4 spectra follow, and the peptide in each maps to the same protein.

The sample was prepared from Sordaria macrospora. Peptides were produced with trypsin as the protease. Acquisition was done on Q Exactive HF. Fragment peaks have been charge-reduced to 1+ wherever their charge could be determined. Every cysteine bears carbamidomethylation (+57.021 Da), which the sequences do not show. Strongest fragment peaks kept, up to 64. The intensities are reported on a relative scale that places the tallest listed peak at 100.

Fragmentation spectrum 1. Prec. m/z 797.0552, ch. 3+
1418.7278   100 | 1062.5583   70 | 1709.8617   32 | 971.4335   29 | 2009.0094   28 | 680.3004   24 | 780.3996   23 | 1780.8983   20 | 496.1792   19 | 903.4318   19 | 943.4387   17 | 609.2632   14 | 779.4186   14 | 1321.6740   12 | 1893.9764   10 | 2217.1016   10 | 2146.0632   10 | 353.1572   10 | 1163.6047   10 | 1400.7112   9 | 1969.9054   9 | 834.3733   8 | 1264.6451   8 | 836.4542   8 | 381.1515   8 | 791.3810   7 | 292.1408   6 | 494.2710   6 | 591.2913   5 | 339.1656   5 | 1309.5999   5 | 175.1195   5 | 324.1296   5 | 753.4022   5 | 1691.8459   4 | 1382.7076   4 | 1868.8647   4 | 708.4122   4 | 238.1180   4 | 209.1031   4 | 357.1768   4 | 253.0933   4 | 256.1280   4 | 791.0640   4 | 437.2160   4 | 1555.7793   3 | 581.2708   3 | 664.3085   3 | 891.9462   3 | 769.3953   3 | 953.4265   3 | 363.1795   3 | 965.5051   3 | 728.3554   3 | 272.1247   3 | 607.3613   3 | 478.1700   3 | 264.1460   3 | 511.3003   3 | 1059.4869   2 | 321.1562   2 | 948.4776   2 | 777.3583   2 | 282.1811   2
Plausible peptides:
1. GDAHDIAPGHPGTTPEQTLTAFR, high, 99%
Identified fragments: 175.1195 [y1+ +R] | 494.2710 [y4+ +TAF] | 607.3613 [y5+ +L] | 965.5051 [y8+ +EQT] | 1062.5583 [y9+ +P] | 1163.6047 [y10+ +T] | 1264.6451 [y11+ +T] | 1321.6740 [y12+ +G] | 1418.7278 [y13+ +P] | 1555.7793 [y14+ +H] | 1709.8617 [y16+ +PG] | 1780.8983 [y17+ +A] | 1893.9764 [y18+ +I] | 2009.0094 [y19+ +D] | 2146.0632 [y20+ +H] | 2217.1016 [y21+ +A] | 381.1515 [b4+] | 496.1792 [b5+ +D] | 609.2632 [b6+ +I] | 680.3004 [b7+ +A] | 777.3583 [b8+ +P] | 834.3733 [b9+ +G] | 971.4335 [b10+ +H] | 664.3085 [b14++] | 948.4776 [y8-NH3+] | 1400.7112 [y13-H2O+] | 769.3953 [y14-H2O++] | 1691.8459 [y16-H2O+] | 478.1700 [b5-H2O+] | 953.4265 [b10-H2O+] | 1309.5999 [b14-H2O+] | 353.1572 [a4+] | 581.2708 [a6+] | 943.4387 [a10+] | 791.3810 [precursor-NH3+++] | 209.1031 [int(AH)] | 238.1180 [int(PGT-H2O)] | 253.0933 [int(HD)] | 256.1280 [int(PGT)] | 282.1811 [int(IAP)] | 292.1408 [int(PGH)] | 324.1296 [int(DAH)] | 357.1768 [int(PGTT)] | 363.1795 [int(APGH)] | 437.2160 [int(AHDI)]

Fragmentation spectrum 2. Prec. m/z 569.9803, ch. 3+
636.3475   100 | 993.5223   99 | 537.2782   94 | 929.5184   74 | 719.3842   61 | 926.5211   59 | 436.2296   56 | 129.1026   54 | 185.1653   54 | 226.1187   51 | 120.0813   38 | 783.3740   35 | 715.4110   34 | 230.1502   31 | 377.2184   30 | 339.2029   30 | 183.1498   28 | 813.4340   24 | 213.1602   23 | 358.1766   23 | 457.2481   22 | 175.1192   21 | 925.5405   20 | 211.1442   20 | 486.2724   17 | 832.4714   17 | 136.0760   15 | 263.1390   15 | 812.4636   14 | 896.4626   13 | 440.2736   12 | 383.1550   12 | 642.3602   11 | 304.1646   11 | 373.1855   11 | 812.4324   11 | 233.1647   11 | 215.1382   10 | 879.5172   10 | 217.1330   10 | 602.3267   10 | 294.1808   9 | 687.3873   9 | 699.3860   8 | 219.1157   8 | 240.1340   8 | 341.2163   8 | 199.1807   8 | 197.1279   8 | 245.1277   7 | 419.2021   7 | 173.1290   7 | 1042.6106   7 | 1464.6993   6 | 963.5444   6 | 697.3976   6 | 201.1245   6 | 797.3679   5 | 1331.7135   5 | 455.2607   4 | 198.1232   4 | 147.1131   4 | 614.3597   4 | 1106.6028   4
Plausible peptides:
1. TKFPQLPLM(+15.99)VTGGFR, high, 99%
Identified fragments: 175.1192 [y1+ +R] | 436.2296 [y4+ +GGF] | 537.2782 [y5+ +T] | 636.3475 [y6+ +V] | 783.3740 [y7+ +M(+15.99)] | 896.4626 [y8+ +L] | 993.5223 [y9+ +P] | 1106.6028 [y10+ +L] | 1331.7135 [y12+ +PQ] | 230.1502 [b2+ +TK] | 377.2184 [b3+ +F] | 602.3267 [b5+ +PQ] | 715.4110 [b6+ +L] | 812.4636 [b7+ +P] | 925.5405 [b8+ +L] | 419.2021 [y4-NH3+] | 719.3842 [y7-CH4SO+] | 832.4714 [y8-CH4SO+] | 929.5184 [y9-CH4SO+] | 1042.6106 [y10-CH4SO+] | 457.2481 [b4-NH3+] | 697.3976 [b6-H2O+] | 173.1290 [int(VT-CO)] | 183.1498 [int(LP-CO)] | 198.1232 [int(PQ-CO)] | 201.1245 [int(VT)] | 211.1442 [int(LP)] | 217.1330 [int(FP-CO)] | 226.1187 [int(PQ)] | 245.1277 [int(FP)] | 339.2029 [int(PQL)] | 358.1766 [int(PLM(+15.99))] | 373.1855 [int(FPQ)] | 486.2724 [int(FPQL)] | 120.0813 [imm F]

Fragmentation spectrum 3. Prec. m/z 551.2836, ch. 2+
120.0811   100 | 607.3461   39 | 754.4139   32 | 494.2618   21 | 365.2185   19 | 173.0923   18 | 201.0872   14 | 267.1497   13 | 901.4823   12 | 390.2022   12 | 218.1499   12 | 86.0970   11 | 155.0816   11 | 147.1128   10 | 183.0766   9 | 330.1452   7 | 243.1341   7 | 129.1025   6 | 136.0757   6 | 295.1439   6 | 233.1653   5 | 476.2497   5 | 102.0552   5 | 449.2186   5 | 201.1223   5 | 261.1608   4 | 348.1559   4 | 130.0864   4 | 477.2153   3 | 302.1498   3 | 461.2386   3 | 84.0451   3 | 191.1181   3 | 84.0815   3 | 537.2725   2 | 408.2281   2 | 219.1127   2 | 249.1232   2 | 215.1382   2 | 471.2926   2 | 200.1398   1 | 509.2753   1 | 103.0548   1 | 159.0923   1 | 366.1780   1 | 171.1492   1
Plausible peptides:
1. EAFFLEFAK, high, 99%
Identified fragments: 147.1128 [y1+ +K] | 218.1499 [y2+ +A] | 365.2185 [y3+ +F] | 494.2618 [y4+ +E] | 607.3461 [y5+ +L] | 754.4139 [y6+ +F] | 901.4823 [y7+ +F] | 201.0872 [b2+ +EA] | 348.1559 [b3+ +F] | 129.1025 [y1-H2O+] | 130.0864 [y1-NH3+] | 200.1398 [y2-H2O+] | 201.1223 [y2-NH3+] | 476.2497 [y4-H2O+] | 183.0766 [b2-H2O+] | 330.1452 [b3-H2O+] | 477.2153 [b4-H2O+] | 102.0552 [a1+] | 173.0923 [a2+] | 191.1181 [int(AF-CO)] | 215.1382 [int(LE-CO)] | 219.1127 [int(AF)] | 233.1653 [int(FL-CO)] | 243.1341 [int(LE)] | 261.1608 [int(FL)] | 267.1497 [int(FF-CO)] | 295.1439 [int(FF)] | 390.2022 [int(FLE)] | 408.2281 [int(FFL)] | 461.2386 [int(LEFA)] | 537.2725 [int(FFLE)] | 84.0451 [imm E-H2O] | 84.0815 [imm K-NH3] | 86.0970 [imm L/I] | 120.0811 [imm F]

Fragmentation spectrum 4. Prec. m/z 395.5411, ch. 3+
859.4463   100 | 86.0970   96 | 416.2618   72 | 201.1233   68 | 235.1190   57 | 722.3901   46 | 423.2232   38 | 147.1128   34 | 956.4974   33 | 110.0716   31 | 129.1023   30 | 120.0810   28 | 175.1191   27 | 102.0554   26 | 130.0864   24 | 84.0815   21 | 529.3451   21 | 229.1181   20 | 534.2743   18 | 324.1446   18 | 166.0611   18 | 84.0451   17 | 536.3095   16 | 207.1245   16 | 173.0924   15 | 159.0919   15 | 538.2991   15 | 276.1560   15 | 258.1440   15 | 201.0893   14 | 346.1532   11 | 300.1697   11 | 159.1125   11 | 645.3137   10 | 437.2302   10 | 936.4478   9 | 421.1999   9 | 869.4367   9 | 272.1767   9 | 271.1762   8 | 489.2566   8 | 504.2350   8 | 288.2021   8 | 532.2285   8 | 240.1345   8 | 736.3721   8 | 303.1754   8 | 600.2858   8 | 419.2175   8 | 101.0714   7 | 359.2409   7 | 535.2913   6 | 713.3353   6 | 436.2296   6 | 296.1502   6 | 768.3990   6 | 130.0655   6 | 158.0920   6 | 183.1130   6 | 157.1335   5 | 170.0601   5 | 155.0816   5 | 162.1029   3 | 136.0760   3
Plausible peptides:
1. VEPHWIFEK, high, 99%
Identified fragments: 147.1128 [y1+ +K] | 276.1560 [y2+ +E] | 423.2232 [y3+ +F] | 536.3095 [y4+ +I] | 722.3901 [y5+ +W] | 859.4463 [y6+ +H] | 956.4974 [y7+ +P] | 229.1181 [b2+ +VE] | 129.1023 [y1-H2O+] | 130.0864 [y1-NH3+] | 258.1440 [y2-H2O+] | 130.0655 [y2-NH3++] | 534.2743 [y8-H2O++] | 201.1233 [a2+] | 207.1245 [int(PH-CO)] | 235.1190 [int(PH)] | 272.1767 [int(WI-CO)] | 296.1502 [int(HW-CO)] | 300.1697 [int(WI)] | 324.1446 [int(HW)] | 421.1999 [int(PHW)] | 437.2302 [int(HWI)] | 84.0451 [imm E-H2O] | 84.0815 [imm K-NH3] | 86.0970 [imm L/I] | 102.0554 [imm E] | 110.0716 [imm H] | 120.0810 [imm F] | 159.0919 [imm W]

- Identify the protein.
  NADH:flavin oxidoreductase/NADH oxidase N-terminal domain-containing protein (SMACR_05119, A0A8S8ZSU6).

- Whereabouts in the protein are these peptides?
  GDAHDIAPGHPGTTPEQTLTAFR (74-96), EAFFLEFAK (319-327), TKFPQLPLMVTGGFR (331-345), VEPHWIFEK (396-404).

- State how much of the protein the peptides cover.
  56 of 430 residues; coverage 13%.